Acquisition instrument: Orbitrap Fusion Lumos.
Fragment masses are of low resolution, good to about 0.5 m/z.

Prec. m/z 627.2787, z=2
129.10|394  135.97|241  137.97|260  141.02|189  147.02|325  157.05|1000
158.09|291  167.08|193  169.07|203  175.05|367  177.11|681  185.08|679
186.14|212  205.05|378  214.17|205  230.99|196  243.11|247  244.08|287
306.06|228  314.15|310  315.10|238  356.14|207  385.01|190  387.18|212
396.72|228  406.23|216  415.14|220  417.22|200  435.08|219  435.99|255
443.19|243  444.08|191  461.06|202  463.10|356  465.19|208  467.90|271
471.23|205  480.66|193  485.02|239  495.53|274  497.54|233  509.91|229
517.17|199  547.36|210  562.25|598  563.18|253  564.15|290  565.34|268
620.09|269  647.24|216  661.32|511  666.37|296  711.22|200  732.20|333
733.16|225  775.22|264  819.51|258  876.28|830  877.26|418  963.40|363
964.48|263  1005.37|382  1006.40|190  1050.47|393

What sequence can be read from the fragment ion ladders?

The precursor ion at m/z 627.2787 carries charge 2+, so its neutral mass is 1252.543 Da.

y ladder (C-terminus first), start = water + proton (19.018):
y1 175.05: +156.03 = R
y2 306.06: +131.01 = M
y3 435.08: +129.02 = E
y4 564.15: +129.07 = E
y5 711.22: +147.07 = maybe F, or M(+15.99)
From the last y ion to the whole peptide (MH+): 542.33 = an open gap

We read the b series from the N-terminus, starting from a proton (1.007):
b2 185.08: +184.07 = possibly A + L/I, or P + S (order not shown)
b3 314.15: +129.07 = E
b4 415.14: +100.99 = T

Given the precursor mass, the b ion at 415.14 and the y ion at 711.22 break bonds that are 128.20 apart: K/Q

Partial sequence: <184.07>ET(K/Q)<147.07>EEMR.

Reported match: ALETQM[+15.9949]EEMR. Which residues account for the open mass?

AL accounts for the 184.07 gap (calc. 184.121).
M[+15.9949] accounts for the 147.07 gap (calc. 147.035).
Total: 1252.543 Da calculated, 1252.543 Da from the precursor.

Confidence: almost certain
What each peak is: 157.05 a2+ | 167.08 b2-H2O+ | 175.05 y1+ | 185.08 b2+ | 306.06 y2+ | 314.15 b3+ | 356.14 y5++ | 387.18 a4+ | 415.14 b4+ | 417.22 y3-H2O+ | 435.08 y3+ | 564.15 y4+ | 711.22 y5+